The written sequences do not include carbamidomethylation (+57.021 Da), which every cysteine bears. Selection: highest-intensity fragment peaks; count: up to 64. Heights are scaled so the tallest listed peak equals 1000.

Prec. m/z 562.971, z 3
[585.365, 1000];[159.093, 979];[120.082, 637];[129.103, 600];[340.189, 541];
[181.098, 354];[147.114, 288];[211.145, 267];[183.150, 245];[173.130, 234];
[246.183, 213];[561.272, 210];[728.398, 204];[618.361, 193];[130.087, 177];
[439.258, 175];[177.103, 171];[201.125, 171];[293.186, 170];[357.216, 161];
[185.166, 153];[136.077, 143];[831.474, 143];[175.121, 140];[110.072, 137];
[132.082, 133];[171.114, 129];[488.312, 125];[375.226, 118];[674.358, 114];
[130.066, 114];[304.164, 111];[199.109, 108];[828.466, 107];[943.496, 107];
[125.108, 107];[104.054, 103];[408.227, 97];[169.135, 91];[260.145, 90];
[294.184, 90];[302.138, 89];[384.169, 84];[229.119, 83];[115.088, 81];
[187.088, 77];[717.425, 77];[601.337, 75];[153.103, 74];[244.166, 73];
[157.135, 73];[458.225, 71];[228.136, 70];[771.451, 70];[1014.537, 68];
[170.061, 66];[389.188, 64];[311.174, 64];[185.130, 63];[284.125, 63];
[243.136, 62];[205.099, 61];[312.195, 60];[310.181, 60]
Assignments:
* 147.114 = y1 +K
* 246.183 = y2 +V
* 375.226 = y3 +E
* 488.312 = y4 +L
* 585.365 = y5 +P
* 293.186 = y5 2+
* 771.451 = y6 +W
* 828.466 = y7 +G
* 260.145 = b2 +MK
* 389.188 = b3 +E
* 561.272 = b5 +TA
* 674.358 = b6 +I
* 129.103 = y1-H2O
* 130.087 = y1-NH3
* 357.216 = y3-H2O
* 284.125 = internal-ETA-H2O
* 302.138 = internal-ETA
* 340.189 = internal-PLE
* 439.258 = internal-PLEV
* 104.054 = M immonium
* 159.093 = W immonium
Potential peptides: {"MKETAIANGWPLEVK": "high, 99%"}
Mods: none; Chemical formula: C76H123N19O22S; Intensity explained: 49%; Bonds covered: 11 of 14; Source protein: Aconitate hydratase, mitochondrial (ACO1, P82611)

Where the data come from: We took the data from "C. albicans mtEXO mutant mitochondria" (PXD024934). The sample was prepared from Candida albicans. Experimental condition: material: isolated mitochondria; extract: FASP trypsin digest. Digestion of the proteins employed trypsin. The measurements used LTQ Orbitrap Elite as the mass spectrometer and HCD for fragmentation.